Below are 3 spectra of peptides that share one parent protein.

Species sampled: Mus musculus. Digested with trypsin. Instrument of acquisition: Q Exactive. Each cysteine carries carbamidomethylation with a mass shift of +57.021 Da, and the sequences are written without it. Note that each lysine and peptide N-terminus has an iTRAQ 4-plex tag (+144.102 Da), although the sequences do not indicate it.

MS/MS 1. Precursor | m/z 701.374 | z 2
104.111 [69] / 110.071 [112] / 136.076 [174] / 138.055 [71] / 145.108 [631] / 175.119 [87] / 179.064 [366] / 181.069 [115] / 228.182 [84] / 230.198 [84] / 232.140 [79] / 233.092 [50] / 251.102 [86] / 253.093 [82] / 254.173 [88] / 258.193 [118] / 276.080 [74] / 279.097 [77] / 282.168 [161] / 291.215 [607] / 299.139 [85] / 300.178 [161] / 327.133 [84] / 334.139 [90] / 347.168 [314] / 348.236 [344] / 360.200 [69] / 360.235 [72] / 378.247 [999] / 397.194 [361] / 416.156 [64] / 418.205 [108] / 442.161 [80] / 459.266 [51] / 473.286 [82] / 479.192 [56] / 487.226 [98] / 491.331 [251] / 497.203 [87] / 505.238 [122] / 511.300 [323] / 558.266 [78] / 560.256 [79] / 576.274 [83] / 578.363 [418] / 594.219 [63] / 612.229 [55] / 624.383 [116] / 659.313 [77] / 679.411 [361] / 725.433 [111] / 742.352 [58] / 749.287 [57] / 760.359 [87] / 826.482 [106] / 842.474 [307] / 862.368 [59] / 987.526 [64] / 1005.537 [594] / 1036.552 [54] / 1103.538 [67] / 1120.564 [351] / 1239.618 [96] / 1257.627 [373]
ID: SDASATTLYGK
Match confidence: high
Fragment ions: 136.076 = imm Y | 145.108 = tag ion | 232.140 = b1+ | 291.215 = y1+ | 347.168 = b2+ | 348.236 = y2+ | 418.205 = b3+ | 487.226 = b4-H2O+ | 505.238 = b4+ | 511.300 = y3+ | 558.266 = b5-H2O+ | 576.274 = b5+ | 624.383 = y4+ | 659.313 = b6-H2O+ | 725.433 = y5+ | 760.359 = b7-H2O+ | 826.482 = y6+

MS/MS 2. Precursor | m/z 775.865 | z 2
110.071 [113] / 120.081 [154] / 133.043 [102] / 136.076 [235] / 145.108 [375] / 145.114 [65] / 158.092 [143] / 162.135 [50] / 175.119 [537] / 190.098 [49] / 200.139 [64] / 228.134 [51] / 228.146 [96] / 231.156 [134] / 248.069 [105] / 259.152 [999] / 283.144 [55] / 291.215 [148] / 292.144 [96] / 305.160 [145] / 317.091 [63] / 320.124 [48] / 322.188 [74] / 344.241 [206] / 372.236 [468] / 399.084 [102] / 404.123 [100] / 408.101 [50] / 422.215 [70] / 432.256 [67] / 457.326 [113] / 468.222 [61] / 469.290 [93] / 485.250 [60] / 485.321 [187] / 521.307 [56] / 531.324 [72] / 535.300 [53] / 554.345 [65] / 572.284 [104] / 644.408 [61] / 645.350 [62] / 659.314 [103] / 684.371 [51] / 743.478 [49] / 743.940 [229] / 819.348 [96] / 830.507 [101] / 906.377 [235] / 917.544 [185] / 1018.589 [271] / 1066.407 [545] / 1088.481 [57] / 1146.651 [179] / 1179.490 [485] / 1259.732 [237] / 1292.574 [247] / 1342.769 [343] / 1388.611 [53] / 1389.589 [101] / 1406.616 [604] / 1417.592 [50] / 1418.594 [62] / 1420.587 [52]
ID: NILCSCSSYFR
Match confidence: high
Fragment ions: 120.081 = imm F | 133.043 = imm C(cam) | 136.076 = imm Y | 145.108 = tag ion | 158.092 = y1-NH3+ | 175.119 = y1+ | 231.156 = a1+ | 248.069 = int(CS) | 259.152 = b1+ | 305.160 = y2-NH3+ | 322.188 = y2+ | 344.241 = a2+ | 372.236 = b2+ | 408.101 = int(CSC) | 457.326 = a3+ | 468.222 = y3-NH3+ | 485.250 = y3+ | 485.321 = b3+ | 572.284 = y4+ | 645.350 = b4+ | 659.314 = y5+ | 819.348 = y6+ | 906.377 = y7+ | 1066.407 = y8+ | 1179.490 = y9+ | 1292.574 = y10+

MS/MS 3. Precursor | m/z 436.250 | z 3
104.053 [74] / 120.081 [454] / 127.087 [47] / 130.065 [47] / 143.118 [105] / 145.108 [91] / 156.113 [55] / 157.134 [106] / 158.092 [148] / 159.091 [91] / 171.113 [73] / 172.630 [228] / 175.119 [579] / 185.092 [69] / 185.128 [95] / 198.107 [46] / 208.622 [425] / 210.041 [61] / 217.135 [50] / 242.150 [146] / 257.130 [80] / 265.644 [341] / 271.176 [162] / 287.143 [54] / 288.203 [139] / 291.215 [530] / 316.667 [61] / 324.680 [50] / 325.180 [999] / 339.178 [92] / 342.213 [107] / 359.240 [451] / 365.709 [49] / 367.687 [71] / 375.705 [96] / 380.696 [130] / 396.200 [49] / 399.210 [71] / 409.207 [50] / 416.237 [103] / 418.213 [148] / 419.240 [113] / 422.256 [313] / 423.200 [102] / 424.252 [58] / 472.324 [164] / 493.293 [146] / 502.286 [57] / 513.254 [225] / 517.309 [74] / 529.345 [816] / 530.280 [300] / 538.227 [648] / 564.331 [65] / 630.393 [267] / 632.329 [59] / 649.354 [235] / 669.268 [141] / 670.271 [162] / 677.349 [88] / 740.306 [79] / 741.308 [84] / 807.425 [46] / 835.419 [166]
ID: RDNFTGLALR
Match confidence: high
Fragment ions: 120.081 = imm F | 143.118 = int(GL-CO) | 145.108 = tag ion | 157.134 = int(LA-CO) | 158.092 = y1-NH3+ | 171.113 = int(GL) | 175.119 = y1+ | 185.128 = int(LA) | 208.622 = b2++ | 242.150 = int(GLA) | 257.130 = b3-NH3++ | 265.644 = b3++ | 271.176 = y2-NH3+ | 288.203 = y2+ | 339.178 = b4++ | 342.213 = y3-NH3+ | 359.240 = y3+ | 380.696 = b5-H2O++ | 399.210 = b2-NH3+ | 409.207 = b6-H2O++ | 416.237 = b2+ | 418.213 = b6++ | 472.324 = y4+ | 502.286 = a3+ | 513.254 = b3-NH3+ | 529.345 = y5+ | 530.280 = b3+ | 630.393 = y6+ | 649.354 = a4+ | 677.349 = b4+ | 807.425 = a6+ | 835.419 = b6+

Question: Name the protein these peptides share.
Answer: Kelch-like protein 10 (Klhl10, Q9D5V2).

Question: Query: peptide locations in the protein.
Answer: NILCSCSSYFR (55-65), SDASATTLYGK (424-434), RDNFTGLALR (585-594).

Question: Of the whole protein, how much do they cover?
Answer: 32 of 608 residues; coverage 5%.